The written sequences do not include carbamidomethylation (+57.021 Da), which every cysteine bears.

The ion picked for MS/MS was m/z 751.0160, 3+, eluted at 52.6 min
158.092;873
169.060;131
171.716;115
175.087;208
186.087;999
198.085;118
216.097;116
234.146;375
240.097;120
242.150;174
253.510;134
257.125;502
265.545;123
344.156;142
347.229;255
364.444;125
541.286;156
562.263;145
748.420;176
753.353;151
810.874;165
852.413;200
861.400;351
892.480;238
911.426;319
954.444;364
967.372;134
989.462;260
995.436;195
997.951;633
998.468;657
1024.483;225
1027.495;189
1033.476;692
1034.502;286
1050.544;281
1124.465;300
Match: NAASSVTDSGTSTGTGSSSGGILSK with a sodium ion in place of a proton (+21.982 Da); the site is not settled - 0.40
Interpreted peaks: 186.087 b2 | 158.092 a2 | 1033.476 y23^2+ | 997.951 y22^2+ | 257.125 b3 | 234.146 y2 | 954.444 y21^2+ | 861.400 y19^2+ | 1050.544 y12 | 347.229 y3 | 892.480 y10 | 1024.483 y23-18^2+ | 748.420 y8 | 810.874 y18^2+ | 344.156 b4 | 169.060 b2-17 | 240.097 b3-17 | 198.085 int. GTG-18 | 216.097 int. GTG

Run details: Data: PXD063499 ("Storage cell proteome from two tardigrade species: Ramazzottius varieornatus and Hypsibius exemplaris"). Species listed for the study: Ramazzottius varieornatus and Hypsibius exemplaris. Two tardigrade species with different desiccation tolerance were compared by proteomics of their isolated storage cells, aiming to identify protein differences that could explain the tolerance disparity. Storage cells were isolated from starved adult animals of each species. Storage cells from 100 starved adults per replicate isolated in HBSS, filtered (35 µm), processed with iST kit (lysis, trypsin digestion); nanoLC C18 120 min gradient, Orbitrap Exploris 480 with FAIMS (CV -45/-60), DDA HCD. Experimental condition: material: storage cells; treatment: starved 48 h. Proteins were cut into peptides with trypsin. Fragmentation by HCD; spectra measured on Orbitrap Exploris 480.